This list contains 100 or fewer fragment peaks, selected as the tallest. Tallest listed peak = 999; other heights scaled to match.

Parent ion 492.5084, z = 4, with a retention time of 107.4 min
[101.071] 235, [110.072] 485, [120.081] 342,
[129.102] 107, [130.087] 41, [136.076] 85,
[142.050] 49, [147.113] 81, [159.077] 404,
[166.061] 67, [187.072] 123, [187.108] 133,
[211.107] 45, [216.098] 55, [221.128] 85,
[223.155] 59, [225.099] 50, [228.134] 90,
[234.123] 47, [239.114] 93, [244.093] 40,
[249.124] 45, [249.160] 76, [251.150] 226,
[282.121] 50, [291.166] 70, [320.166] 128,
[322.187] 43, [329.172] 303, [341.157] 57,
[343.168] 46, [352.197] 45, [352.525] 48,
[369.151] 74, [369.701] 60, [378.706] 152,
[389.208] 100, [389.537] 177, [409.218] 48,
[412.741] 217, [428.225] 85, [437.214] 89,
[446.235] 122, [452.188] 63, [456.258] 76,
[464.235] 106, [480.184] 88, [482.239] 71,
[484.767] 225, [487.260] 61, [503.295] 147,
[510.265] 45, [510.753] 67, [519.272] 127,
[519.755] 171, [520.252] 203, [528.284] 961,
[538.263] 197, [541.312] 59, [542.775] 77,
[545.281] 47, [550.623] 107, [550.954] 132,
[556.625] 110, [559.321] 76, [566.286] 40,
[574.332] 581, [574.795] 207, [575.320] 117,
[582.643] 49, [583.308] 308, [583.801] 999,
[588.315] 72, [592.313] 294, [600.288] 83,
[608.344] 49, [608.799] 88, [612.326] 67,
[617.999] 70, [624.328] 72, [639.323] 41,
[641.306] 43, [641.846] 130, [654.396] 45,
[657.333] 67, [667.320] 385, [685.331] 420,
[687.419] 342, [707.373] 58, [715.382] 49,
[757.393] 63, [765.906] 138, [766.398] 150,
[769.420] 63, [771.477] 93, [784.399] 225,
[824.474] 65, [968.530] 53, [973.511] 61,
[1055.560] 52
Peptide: N[+0.9840]AIHTFVQSGSHLAAREK, 0.99
Calculated monoisotopic mass: 1966.0021 Da
Precursor mass error: +1.2 ppm
Matched intensity: 70%
Species: Homo sapiens
Precursor neutral mass: 1966.004 Da
Stretches of unproven order: A15-E17
Peak assignments: 583.80 = y11-17^2+, 528.28 = y10^2+, 574.33 = y5, 110.07 = immonium H, 685.33 = b6, 159.08 = a2, 667.32 = b6-18, 687.42 = y6, 120.08 = immonium F, 583.31 = y11-18^2+, 592.31 = y11^2+, 101.07 = immonium Q, 251.15 = IH internal, 784.40 = b7, 484.77 = y9^2+, 412.74 = y7^2+, 520.25 = b5-18, 538.26 = b5, 519.76 = b10-18^2+, 503.30 = y4, 765.91 = y14^2+, 641.85 = y12^2+, 187.07 = b2, 556.63 = y15^3+, 129.10 = y1-18, 239.11 = HT internal, 228.13 = VQ internal, 437.21 = b4, 221.13 = TF-28 internal, 428.23 = AARE internal, 147.11 = y1, 456.26 = y8^2+, 369.15 = SGSH internal, 618.00 = y17^3+, 657.33 = a6, 824.47 = y7, 757.39 = y14-17^2+, 223.16 = IH-28 internal, 216.10 = QS internal, 968.53 = y9, 1055.56 = y10, 225.10 = SH internal, 282.12 = GSH internal, 715.38 = y13^2+, 409.22 = a4, 352.53 = y10^3+, 343.17 = b6^2+, 249.12 = TF internal, 510.27 = a5, 352.20 = IHT internal, 322.19 = AIH internal, 130.09 = y1-17

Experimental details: Organism(s): Homo sapiens. Experimental condition: method: Q Exactive, LC-MS/MS. Cleavage enzyme: trypsin. Spectra were acquired by HCD fragmentation.